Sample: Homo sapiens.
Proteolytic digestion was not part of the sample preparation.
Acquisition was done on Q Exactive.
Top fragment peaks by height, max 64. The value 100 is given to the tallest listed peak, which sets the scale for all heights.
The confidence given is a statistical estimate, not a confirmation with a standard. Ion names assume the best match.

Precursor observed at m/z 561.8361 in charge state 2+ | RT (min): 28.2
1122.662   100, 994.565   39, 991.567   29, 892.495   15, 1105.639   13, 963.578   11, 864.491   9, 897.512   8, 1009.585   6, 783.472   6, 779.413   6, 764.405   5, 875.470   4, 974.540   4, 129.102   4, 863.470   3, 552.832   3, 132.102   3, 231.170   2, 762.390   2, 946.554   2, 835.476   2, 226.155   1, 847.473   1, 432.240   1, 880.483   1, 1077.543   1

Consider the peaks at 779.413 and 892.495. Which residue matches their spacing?
The gap comes to 113.082. The residue that fits is leucine or isoleucine (L/I), residue mass 113.084.

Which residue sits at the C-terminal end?
Leucine or isoleucine, L/I.

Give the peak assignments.
y(1)	132.102
y(2)	231.170
y(7)	783.472
y(8)	897.512
y(9)	994.565
b(2)	226.155
b(7)	779.413
b(8)	892.495
b(9)	991.567
y(8)-NH3	880.483
b(7)-NH3	762.390
b(8)-NH3	875.470
b(9)-NH3	974.540
a(9)	963.578
prec-H2O 2+	552.832
prec	1122.662

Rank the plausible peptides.
KPNPRGEIVI
Match probability: 99%